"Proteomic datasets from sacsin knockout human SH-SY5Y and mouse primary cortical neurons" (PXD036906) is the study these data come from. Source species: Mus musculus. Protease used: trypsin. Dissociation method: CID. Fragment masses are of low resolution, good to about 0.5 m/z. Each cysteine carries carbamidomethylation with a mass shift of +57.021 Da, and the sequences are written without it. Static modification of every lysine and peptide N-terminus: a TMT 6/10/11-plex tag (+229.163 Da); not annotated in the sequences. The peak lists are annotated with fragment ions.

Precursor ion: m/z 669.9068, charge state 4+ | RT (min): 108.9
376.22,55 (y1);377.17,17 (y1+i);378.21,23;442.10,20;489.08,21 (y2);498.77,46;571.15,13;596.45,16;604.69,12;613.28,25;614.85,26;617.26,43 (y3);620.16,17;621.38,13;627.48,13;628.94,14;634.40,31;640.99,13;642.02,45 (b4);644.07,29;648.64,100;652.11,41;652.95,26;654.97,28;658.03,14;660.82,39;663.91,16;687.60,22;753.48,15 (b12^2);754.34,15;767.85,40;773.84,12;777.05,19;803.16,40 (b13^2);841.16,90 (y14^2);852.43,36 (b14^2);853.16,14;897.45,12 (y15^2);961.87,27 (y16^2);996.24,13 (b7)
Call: NGQLIQLPVAEIVVGDIAQIK
Probability: 0.90
Mods: only the fixed ones; Elemental formula: C116[13C]8H212N28[15N]2O34; Monoisotopic mass: 2675.5991 Da; Mass error: -0.4 ppm; Backbone bonds with an ion: 10 of 20; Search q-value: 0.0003; Measured neutral mass: 2675.598 Da; Order not fixed by the main ion series: N1-L4, P8-I12, G15-A18